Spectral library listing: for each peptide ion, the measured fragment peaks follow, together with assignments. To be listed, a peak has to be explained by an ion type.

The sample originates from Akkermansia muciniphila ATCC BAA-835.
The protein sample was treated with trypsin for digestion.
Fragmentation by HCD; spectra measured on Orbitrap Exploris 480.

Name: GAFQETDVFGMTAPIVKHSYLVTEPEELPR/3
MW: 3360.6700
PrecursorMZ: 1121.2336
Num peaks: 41
101.07 7 a2
120.08 48 imm. F
258.11 13 int. QE
272.17 8 y2
276.13 47 b3
385.26 9 y3
404.19 12 b4
405.18 10 int. FQE
438.31 8 int. PIVK
514.30 6 y4
533.23 16 b5
634.28 7 b6
731.29 6 b7-18
740.39 38 y6
749.30 13 b7
785.40 9 y13(2+)
820.38 6 a8
830.37 10 b8-18
831.36 6 b8-17
848.38 21 b8
869.43 10 y7
898.98 6 y15(2+)
970.48 27 y8
995.44 10 b9
1004.05 44 y17(2+)
1039.57 20 y18(2+)
1069.56 19 y9
1090.09 26 y19(2+)
1115.55 15 precursor-17(3+)
1155.62 15 y20(2+)
1182.63 12 y10
1184.10 85 y21(2+)
1257.64 100 y22(2+)
1307.17 24 y23(2+)
1345.70 13 y11
1364.69 36 y24(2+)
1415.21 45 y25(2+)
1432.73 19 y12
1479.73 27 y26(2+)
1569.79 22 y13
1697.87 7 y14
Estimated confidence: near certain

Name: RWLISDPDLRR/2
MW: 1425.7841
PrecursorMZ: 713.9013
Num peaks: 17
157.11 5 y1-18
175.12 43 y1
213.09 10 int. DP
326.17 15 int. PDL
444.31 17 y3
500.29 5 int. WLIS
626.84 9 b10(2+)
627.34 5 y10-17(2+)
635.85 24 y10(2+)
638.38 23 b5-18
639.37 10 b5-17
656.38 49 b5
704.89 76 precursor-18(2+)
754.39 9 b6-17
771.41 100 b6
983.50 26 b8
1252.68 15 b10
Estimated confidence: near certain

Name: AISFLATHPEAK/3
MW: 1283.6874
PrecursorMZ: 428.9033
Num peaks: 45
102.05 2 imm. E
110.07 6 imm. H
120.08 14 imm. F
129.10 5 y1-18
130.09 3 y1-17
147.11 5 y1
157.13 100 a2
185.13 23 b2
200.14 2 y2-18
201.12 2 y2-17
207.11 69 int. SF-28
218.15 15 y2
227.10 3 int. PE
233.16 8 int. FL-28
235.11 36 int. SF
239.11 2 int. TH
254.15 2 b3-18
261.16 4 int. FL
272.16 2 b3
298.14 5 int. PEA
310.15 3 int. ATH
329.18 2 y3-18
330.18 2 int. ISF-18
341.68 3 y6(2+)
347.19 2 y3
348.19 11 int. ISF
377.19 5 y7(2+)
419.23 2 b4
423.23 5 int. LATH
424.74 3 y8-18(2+)
426.23 3 y4-18
433.74 16 y8(2+)
444.25 49 y4
498.27 1 y9-18(2+)
507.27 5 y9(2+)
541.78 2 y10-18(2+)
550.79 8 y10(2+)
563.29 6 y5-18
581.30 11 y5
664.34 2 y6-18
682.35 21 y6
735.38 6 y7-18
753.39 54 y7
848.46 4 y8-18
866.47 40 y8
Estimated confidence: near certain